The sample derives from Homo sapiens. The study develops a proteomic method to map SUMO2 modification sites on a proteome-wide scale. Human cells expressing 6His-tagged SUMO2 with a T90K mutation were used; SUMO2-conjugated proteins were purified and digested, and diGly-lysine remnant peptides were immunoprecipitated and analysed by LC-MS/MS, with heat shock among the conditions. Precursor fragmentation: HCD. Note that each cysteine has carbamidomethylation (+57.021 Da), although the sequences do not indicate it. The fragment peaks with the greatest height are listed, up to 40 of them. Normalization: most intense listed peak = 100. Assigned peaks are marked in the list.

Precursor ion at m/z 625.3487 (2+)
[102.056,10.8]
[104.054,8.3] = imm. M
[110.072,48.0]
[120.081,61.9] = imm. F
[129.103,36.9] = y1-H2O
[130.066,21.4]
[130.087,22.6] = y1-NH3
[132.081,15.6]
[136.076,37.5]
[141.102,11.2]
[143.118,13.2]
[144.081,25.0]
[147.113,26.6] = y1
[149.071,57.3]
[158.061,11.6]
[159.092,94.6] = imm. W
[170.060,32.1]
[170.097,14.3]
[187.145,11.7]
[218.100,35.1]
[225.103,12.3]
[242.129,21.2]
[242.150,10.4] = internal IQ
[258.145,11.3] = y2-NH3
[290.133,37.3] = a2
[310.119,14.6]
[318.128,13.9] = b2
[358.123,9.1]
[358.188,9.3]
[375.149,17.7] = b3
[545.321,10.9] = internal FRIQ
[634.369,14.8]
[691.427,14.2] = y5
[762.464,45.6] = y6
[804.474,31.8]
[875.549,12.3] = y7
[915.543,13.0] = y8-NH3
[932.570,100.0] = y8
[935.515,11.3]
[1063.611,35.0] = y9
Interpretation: WMGIAFRIQK
Est. probability: 99%
Calculated mass: 1248.6801 Da
Backbone bonds with an ion: 6 of 9
Source protein: Heterogeneous nuclear ribonucleoprotein U-like protein 1 (HNRNPUL1, Q9BUJ2)
Location: 351-360
Organism: Homo sapiens
Order not fixed by the main ion series: F6-Q9